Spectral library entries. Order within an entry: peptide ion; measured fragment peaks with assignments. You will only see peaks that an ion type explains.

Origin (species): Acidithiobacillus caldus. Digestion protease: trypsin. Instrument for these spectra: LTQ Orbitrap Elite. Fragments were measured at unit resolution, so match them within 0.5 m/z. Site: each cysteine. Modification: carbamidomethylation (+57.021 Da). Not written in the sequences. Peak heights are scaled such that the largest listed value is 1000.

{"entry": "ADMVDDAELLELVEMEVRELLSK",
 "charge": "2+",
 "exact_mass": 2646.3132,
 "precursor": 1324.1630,
 "mz": [460.39, 745.54, 844.64, 845.56, 942.37, 960.48, 973.64, 974.64, 1001.15, 1058.63, 1104.73, 1105.71, 1202.60, 1216.73, 1231.23, 1233.75, 1234.69, 1445.90, 1446.72, 1557.90, 1574.88, 1575.99, 1687.88, 1801.28, 1902.81],
 "rel_int": [100, 176, 429, 129, 153, 143, 204, 113, 568, 303, 387, 306, 182, 115, 515, 810, 563, 1000, 427, 106, 609, 269, 166, 71, 93],
 "annotation": ["y4", "y6", "y7", "y7 isotope", "b9-H2O", "b9", "y8", "y8 isotope", "y17++", "y18++", "y9", "y9 isotope", "b11", "y10-NH3", "y21++", "y10", "y10 isotope", "y12", "y12 isotope", "y13-NH3", "y13", "y13 isotope", "y14", "y15", "b17"]}
Posterior probability: 99%

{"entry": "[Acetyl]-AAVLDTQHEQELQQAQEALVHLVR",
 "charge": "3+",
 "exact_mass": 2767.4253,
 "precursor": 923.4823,
 "mz": [387.28, 524.38, 525.37, 623.49, 624.55, 736.55, 737.57, 753.08, 807.63, 808.61, 817.51, 829.17, 853.00, 886.22, 936.66, 937.65, 981.60, 1007.55, 1014.66, 1064.71, 1065.71, 1129.19, 1135.72, 1136.74, 1186.66, 1191.67, 1243.22, 1263.75, 1264.75, 1265.70, 1377.69, 1378.74, 1505.77, 1506.77, 1704.84],
 "rel_int": [151, 1000, 147, 463, 156, 379, 147, 185, 556, 344, 253, 216, 295, 185, 492, 235, 519, 140, 286, 611, 372, 170, 742, 412, 442, 166, 466, 348, 606, 269, 679, 429, 376, 197, 121],
 "annotation": ["y3", "y4", "y4 isotope", "y5", "y5 isotope", "y6", "y6 isotope", "y13++", "y7", "y7 isotope", "b14++ or y14++", "y21+++", "b15++", "y23+++", "y8", "y8 isotope", "b17++", "b9", "y17++", "y9", "y9 isotope", "y19++", "y10", "y10 isotope", "y20++", "b21++", "y21++", "y11", "b11", "b11 isotope", "b12", "b12 isotope", "b13", "b13 isotope", "b15"]}
Posterior probability: 99%

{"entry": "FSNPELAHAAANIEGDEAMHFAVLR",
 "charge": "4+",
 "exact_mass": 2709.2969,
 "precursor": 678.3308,
 "mz": [207.05, 235.06, 349.15, 623.34, 668.88, 687.84, 688.40, 744.37, 788.43, 826.45, 855.14, 908.01],
 "rel_int": [30, 32, 45, 88, 70, 65, 69, 50, 894, 1000, 172, 48],
 "annotation": ["a2", "b2", "b3", "y11++", "b13++", "y12++", "b6", "y13++", "y22+++", "y23+++", "y24+++", "y17++"]}
Posterior probability: 99%

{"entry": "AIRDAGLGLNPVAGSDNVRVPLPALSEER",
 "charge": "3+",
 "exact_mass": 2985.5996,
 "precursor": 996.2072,
 "mz": [456.18, 740.41, 801.45, 905.44, 914.39, 939.50, 981.56, 1011.57, 1060.50, 1110.60, 1145.59, 1177.68, 1248.63, 1266.15, 1266.68, 1342.71, 1406.76, 1507.75, 1508.72],
 "rel_int": [183, 1000, 180, 173, 169, 460, 457, 444, 148, 210, 186, 133, 121, 373, 399, 487, 189, 562, 439],
 "annotation": ["b4", "y13++", "y7", "y17++", "y8", "b19++", "b10", "y9", "y20++ or b11-H2O", "y10", "y22++", "b12 or b24++", "b13", "y25++", "y11", "b27++", "b28++", "b16", "b16 isotope"]}
Posterior probability: 99%